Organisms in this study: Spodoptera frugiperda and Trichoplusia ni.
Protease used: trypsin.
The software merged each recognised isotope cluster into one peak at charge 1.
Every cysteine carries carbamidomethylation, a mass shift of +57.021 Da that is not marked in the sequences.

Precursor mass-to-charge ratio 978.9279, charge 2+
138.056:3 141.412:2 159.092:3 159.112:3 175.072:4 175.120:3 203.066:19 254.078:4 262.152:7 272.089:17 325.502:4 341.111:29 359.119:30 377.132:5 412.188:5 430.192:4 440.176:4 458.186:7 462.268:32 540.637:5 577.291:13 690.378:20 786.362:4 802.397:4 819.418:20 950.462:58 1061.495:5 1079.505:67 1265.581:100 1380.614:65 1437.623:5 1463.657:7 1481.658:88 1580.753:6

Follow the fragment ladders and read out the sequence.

Precursor (2+) at m/z 978.9279: neutral mass 1955.841 Da.

y series, read from the C-terminus, beginning at water plus a proton (19.018):
y1 175.120: +156.102 = R
y2 262.152: +87.032 = S
y4 462.268: +200.116 = a gap, perhaps L/I + S, or T + V
y5 577.291: +115.023 = D
y6 690.378: +113.087 = L/I
y7 819.418: +129.040 = E
y8 950.462: +131.044 = M
y9 1079.505: +129.043 = E
y10 1265.581: +186.076 = W
y11 1380.614: +115.033 = D
y12 1481.658: +101.044 = T
Interval from the last y ion to the full peptide (MH+): 475.19 = a gap, left open

The b series is read from the N-terminus and starts from a proton (1.007):
b2 203.066: +202.059 = a gap, perhaps A + M, or D + S
b4 377.132: +174.066 = perhaps S + S

Across the two ladders, b 377.132 to the complement of y 1481.658: 99.07 = V

Together the steps give [gap 202.059][gap 174.066]VTDWEMELD[gap 200.116]SR, with each open stretch written as its mass. Read L as L or I.

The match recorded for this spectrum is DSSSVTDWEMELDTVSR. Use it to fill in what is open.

Gap 202.059 -> DS (202.059)
Gap 174.066 -> SS (174.064)
Gap 200.116 -> TV (200.116)
Calculated mass 1955.842 Da; observed 1955.841 Da.

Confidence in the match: almost certain, 99%
Peak annotations: y10 at 1265.581 | y12 at 1481.658 | y9 at 1079.505 | y11 at 1380.614 | y8 at 950.462 | y4 at 462.268 | b4-H2O at 359.119 | y6 at 690.378 | y7 at 819.418 | b2 at 203.066 | b3-H2O at 272.089 | y5 at 577.291 | b5-H2O at 458.186 | y2 at 262.152 | y12-H2O at 1463.657 | y9-H2O at 1061.495 | b4 at 377.132 | y7-NH3 at 802.397 | a2 at 175.072 | W immonium at 159.092 | y1 at 175.120